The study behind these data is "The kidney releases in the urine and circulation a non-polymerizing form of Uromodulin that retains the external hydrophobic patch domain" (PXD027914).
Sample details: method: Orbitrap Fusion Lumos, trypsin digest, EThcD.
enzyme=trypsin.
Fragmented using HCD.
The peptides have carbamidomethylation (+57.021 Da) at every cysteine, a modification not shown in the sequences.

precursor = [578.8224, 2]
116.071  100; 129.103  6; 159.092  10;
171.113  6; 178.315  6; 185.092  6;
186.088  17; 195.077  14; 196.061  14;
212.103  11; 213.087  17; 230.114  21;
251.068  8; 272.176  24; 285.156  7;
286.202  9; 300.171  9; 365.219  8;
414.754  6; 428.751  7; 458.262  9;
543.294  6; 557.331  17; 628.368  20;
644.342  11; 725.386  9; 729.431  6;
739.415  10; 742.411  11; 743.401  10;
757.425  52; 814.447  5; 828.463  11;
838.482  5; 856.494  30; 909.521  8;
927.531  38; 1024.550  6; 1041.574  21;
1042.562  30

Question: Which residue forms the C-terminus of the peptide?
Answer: P = proline.

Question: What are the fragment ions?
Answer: y1 116.071; y2 230.114; b2 300.171; b4 543.294; b5 644.342; b6 757.425; b7 856.494; b7++ 428.751; b8 927.531; b9 1041.574; y2-H2O 212.103; y2-NH3 213.087; b6-H2O 739.415; b7-H2O 838.482; b8-H2O 909.521; b9-NH3 1024.550; a2 272.176; a6 729.431; int. VA 171.113; int. AN 186.088; int. VAN 285.156; int. IKDT 458.262; W immonium 159.092

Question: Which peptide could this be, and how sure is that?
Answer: {"WIKDTIVANP": "very strong"}

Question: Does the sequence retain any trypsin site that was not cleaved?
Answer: Yes, 1; the enzyme did not cut after K3.

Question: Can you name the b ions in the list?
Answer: b2, b4, b5, b6, b7, b8 and b9.